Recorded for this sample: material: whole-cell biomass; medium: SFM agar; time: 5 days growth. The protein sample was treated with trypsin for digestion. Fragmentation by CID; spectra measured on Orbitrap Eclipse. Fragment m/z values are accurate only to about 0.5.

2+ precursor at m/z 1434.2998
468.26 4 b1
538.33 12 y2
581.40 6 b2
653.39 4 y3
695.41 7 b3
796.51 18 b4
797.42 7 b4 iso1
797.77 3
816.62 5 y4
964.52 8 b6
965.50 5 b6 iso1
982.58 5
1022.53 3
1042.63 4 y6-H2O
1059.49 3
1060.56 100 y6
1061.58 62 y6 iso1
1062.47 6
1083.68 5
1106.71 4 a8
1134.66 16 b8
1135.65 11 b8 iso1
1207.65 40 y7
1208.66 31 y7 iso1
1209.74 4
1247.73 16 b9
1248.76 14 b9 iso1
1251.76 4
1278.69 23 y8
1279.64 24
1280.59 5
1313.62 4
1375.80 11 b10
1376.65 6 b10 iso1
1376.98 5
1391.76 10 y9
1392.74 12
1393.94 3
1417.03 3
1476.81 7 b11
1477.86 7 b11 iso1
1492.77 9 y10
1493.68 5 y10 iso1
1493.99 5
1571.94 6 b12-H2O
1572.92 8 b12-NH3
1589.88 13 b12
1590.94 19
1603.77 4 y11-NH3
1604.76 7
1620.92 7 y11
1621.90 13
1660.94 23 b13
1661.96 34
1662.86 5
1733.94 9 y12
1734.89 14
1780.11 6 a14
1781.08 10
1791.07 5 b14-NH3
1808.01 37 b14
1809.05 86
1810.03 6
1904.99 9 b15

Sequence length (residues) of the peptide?
A total of 20 residues.

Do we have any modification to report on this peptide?
Yep: a TMTpro tag on the N-terminus and a TMTpro tag on K20.

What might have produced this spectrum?
(+304.21)-YINTPAGIIQTLAFPFYDSK(+304.21)
Posterior probability: 99%

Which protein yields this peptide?
Oligopeptide ABC transporter, periplasmic oligopeptide-binding protein OppA (KY5_5224, A0A291QF59), residues 286 to 305.

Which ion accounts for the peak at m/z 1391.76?
The peak at m/z 1391.76 belongs to y9, i.e. the last 9 residues (LAFPFYDSK), charge 1+.